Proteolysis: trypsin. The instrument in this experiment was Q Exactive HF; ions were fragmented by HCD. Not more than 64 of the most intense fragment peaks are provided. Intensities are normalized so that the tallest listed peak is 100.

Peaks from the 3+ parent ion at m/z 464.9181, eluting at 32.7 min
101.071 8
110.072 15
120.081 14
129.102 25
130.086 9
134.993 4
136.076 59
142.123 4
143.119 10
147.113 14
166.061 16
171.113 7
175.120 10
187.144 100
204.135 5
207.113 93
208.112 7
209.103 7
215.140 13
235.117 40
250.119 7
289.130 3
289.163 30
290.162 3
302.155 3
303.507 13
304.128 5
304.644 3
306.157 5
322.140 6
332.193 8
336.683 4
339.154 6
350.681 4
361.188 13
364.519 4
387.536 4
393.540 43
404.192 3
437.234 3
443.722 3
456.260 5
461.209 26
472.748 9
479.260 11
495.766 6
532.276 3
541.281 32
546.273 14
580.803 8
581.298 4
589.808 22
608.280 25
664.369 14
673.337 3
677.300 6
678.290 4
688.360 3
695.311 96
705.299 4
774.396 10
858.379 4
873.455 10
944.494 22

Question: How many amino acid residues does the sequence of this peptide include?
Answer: The peptide is 14 residues long.

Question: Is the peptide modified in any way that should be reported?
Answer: No, none.

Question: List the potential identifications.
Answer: TIPHAVTGHFGAGK
Certainty: 0.99

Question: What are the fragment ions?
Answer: 147.11 is y1, 204.14 is y2, 332.19 is y4, 479.26 is y5, 673.34 is y7, 774.40 is y8, 873.46 is y9, 437.23 is y9^2, 944.49 is y10, 472.75 is y10^2, 541.28 is y11^2, 361.19 is y11^3, 589.81 is y12^2, 393.54 is y12^3, 215.14 is b2, 129.10 is y1-H2O, 130.09 is y1-NH3, 532.28 is y11-H2O^2, 580.80 is y12-H2O^2, 581.30 is y12-NH3^2, 187.14 is a2, 306.16 is int. PHA, 110.07 is imm H, 120.08 is imm F